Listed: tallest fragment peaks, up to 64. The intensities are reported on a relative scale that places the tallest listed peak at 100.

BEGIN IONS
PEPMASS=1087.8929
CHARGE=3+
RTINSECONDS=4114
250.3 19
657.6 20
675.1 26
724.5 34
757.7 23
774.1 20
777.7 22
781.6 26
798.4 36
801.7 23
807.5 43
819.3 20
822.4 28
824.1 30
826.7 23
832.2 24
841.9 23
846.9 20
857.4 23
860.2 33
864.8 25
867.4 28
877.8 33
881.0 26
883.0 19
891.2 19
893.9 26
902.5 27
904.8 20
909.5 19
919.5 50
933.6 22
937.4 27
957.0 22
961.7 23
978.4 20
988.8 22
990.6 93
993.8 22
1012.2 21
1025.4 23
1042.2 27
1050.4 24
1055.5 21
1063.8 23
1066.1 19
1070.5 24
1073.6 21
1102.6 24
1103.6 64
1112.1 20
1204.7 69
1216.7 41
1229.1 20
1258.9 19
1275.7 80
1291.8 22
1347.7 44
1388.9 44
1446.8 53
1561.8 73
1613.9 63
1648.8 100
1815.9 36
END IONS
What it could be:
1. RLSNVSSTGSINMVDSPQLATLADEVSASLAK: 90%
Molecular formula: C136H233N39O51S | Theoretical neutral mass: 3260.6558 Da | Bonds covered: 13 of 31 | Observed mass: 3260.657 Da | Residues the ladder does not order: R1-G9, S10-I11, P17-Q18, D24-K32
Peak labels: 781.6 = b15++, 798.4 = y16-H2O++, 807.5 = y16++, 902.5 = b9, 919.5 = y9, 937.4 = b18++, 990.6 = y10, 1102.6 = b11, 1103.6 = y11, 1204.7 = y12, 1216.7 = b12, 1275.7 = y13, 1347.7 = b13, 1388.9 = y14, 1446.8 = b14, 1561.8 = b15, 1613.9 = y16, 1648.8 = b16, 1815.9 = y18

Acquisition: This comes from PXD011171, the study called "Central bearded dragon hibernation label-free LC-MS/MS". Source species: Pogona vitticeps. For digestion, trypsin was used. Analysis was carried out on Orbitrap Fusion Lumos. Fragment m/z values are accurate only to about 0.5.